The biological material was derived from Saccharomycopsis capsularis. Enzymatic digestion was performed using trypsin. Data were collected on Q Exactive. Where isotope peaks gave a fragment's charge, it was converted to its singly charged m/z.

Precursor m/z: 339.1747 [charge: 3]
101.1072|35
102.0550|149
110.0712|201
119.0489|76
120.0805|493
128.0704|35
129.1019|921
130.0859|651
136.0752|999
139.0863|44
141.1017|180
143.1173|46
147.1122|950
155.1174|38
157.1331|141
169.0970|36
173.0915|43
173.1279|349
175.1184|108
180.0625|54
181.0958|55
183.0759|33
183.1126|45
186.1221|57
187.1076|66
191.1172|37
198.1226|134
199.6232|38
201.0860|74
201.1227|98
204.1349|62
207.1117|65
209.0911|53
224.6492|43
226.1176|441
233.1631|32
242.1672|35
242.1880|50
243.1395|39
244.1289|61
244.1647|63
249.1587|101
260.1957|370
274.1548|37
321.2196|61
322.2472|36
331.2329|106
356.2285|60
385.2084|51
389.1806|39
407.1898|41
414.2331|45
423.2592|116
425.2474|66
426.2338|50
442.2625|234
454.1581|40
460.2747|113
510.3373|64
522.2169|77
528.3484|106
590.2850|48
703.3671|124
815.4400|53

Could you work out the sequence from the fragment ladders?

At charge 3+, a precursor m/z of 339.1747 gives a neutral mass of 1014.502 Da.

y ions read from the C-terminal end; the starting point is water plus a proton (19.018):
y1 147.1122: +128.0944 = K
y2 260.1957: +113.0835 = L/I
y3 423.2592: +163.0635 = Y
Going from the last y ion to the whole peptide (MH+): 592.25 = residues left unassigned

b series | from N-terminus | start H+ (1.007):
b2 244.1289: +243.1216 = possibly D + K, or R + S (order not shown)
b3 407.1898: +163.0609 = Y
b4 522.2169: +115.0271 = D

Joining the ladders at b 522.2169 and y 423.2592: 71.04 = A

Putting the steps together: (243.1216 Da)YDAYLK. This is not a full sequence. Each L may be isoleucine.

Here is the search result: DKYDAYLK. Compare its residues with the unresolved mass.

243.1216 Da is DK, whose residues add up to 243.122.
The whole peptide comes to 1014.502 Da, against 1014.502 measured.

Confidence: 99%
Peaks accounted for:
- 147.1122: y1
- 260.1957: y2
- 423.2592: y3
- 244.1289: b2
- 407.1898: b3
- 522.2169: b4
- 129.1019: y1-18
- 130.0859: y1-17
- 226.1176: b2-18
- 389.1806: b3-18
- 101.1072: Imm-K
- 136.0752: Imm-Y